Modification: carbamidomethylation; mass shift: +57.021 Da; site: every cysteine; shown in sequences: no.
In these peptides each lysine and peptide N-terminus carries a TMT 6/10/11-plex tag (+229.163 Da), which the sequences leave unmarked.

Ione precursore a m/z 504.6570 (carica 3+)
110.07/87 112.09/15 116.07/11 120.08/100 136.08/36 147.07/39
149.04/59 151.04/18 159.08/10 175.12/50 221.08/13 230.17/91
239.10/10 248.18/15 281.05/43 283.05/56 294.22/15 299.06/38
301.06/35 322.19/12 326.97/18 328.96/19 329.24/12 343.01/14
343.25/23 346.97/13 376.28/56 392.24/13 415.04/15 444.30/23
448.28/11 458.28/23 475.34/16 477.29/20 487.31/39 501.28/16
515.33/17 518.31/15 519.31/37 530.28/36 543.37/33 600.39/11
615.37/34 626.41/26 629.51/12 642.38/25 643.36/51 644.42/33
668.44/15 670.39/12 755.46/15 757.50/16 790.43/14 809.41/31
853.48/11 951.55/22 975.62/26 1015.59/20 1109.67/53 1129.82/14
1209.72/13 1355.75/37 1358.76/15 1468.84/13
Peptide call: ITVTIIHEK, 99%
PTMs: only the fixed ones
Precursor mass error: +0.2 ppm
Protein match: Kinesin-like protein KIF1B (Kif1b, Q60575)
Position in protein: 1294-1302
Protein's organism: Mus musculus
Order not shown by the fragments: H7-E8
Annotated peaks: immonium H at 110.07, intact tag at 230.17, b(1) at 343.25, y(1) at 376.28, b(2) at 444.30, y(2)-H2O at 487.31, b(3) at 543.37, b(4)-H2O at 626.41, y(3) at 642.38, b(4) at 644.42, y(4) at 755.46, b(5) at 757.50

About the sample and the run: Sample source (organism): Mus musculus. Recorded for this sample: material: liver; mixed tmt channels: wild type and ob/ob liver. Protein cleavage by trypsin. Source instrument: Orbitrap Astral. Note that fragments of known charge are reported as if singly charged.